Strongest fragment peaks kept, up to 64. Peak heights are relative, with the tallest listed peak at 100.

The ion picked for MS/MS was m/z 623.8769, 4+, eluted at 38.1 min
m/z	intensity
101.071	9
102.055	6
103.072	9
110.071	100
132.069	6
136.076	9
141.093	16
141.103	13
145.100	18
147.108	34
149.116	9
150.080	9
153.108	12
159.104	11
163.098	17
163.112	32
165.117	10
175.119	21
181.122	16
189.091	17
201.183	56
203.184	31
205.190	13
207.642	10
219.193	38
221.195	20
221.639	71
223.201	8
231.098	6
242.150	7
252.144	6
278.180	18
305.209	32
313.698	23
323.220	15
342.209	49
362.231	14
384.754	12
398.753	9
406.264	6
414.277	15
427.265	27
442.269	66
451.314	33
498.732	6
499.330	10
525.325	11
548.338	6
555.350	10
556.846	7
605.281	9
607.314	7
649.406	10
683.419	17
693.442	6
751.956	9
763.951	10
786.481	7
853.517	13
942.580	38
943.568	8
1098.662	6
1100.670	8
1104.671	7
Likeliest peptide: (itraq8)-HLAGLGLTEAIDK(itraq8)NK(itraq8)
Estimated confidence: firm, 99%
Modified residues: an iTRAQ 8-plex tag on the N-terminus, an iTRAQ 8-plex tag on K13 and an iTRAQ 8-plex tag on K15
Chemical formula: C90[13C]21H190N29[15N]3O31
Intensity explained: 47%
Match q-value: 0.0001
Stretches of unproven order: T8-I11, K13-N14
Assignments:
102.055  E immonium
110.071  H immonium
221.639  b1++
231.098  internal TE
242.150  internal LAG
278.180  b2++
305.209  intact tag
313.698  b3++
342.209  b4++
398.753  b5++
414.277  a1
427.265  b6++
442.269  b1
451.314  y1
499.330  y3++
525.325  b8-H2O++
548.338  y2-NH3
555.350  b2
556.846  y4++
683.419  b4
763.951  y8++
853.517  b6

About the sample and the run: Species sampled: Capra hircus. The sample: strain: Anhui white goat; material: ovary; itraq mix: prepubertal and pubertal ovaries. Peptides were produced with trypsin as the protease. Data were collected on Q Exactive HF.